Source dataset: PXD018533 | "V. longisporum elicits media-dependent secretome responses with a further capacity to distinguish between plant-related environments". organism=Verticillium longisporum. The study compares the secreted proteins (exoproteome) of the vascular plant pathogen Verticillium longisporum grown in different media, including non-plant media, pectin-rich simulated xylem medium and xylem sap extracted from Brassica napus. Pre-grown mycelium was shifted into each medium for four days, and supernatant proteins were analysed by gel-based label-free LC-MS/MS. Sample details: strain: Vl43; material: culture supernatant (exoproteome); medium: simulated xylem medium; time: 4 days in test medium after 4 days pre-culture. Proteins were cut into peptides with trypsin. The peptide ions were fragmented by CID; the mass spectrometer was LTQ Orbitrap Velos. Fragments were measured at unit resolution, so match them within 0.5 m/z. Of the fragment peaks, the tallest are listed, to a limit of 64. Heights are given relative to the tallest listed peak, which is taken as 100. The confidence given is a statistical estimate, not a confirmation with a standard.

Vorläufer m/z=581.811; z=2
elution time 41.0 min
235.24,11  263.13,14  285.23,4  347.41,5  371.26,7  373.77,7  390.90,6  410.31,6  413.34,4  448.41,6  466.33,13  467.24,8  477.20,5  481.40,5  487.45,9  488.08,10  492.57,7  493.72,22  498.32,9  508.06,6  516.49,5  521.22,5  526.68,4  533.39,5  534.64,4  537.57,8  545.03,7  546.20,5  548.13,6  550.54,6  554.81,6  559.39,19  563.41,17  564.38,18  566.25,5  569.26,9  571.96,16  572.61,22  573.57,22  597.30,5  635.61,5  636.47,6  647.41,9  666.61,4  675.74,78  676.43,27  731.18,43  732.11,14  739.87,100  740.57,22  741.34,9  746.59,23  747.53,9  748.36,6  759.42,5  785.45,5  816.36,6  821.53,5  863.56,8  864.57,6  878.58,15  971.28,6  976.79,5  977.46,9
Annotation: y3 at 347.41, y8 at 878.58, y9 at 977.46, b3 at 285.23, b7 at 759.42, b8 at 816.36
Suggested sequence: ANVMETLGSIK
Est. probability: 0.90
Competing matches: nothing close
Elemental formula: C49H87N13O17S
Calculated mass: 1161.6064 Da
Explained intensity: 6%
Bond coverage: 4 of 10
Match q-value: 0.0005
Residues the ladder does not order: A1-N2, M4-L7, S9-K11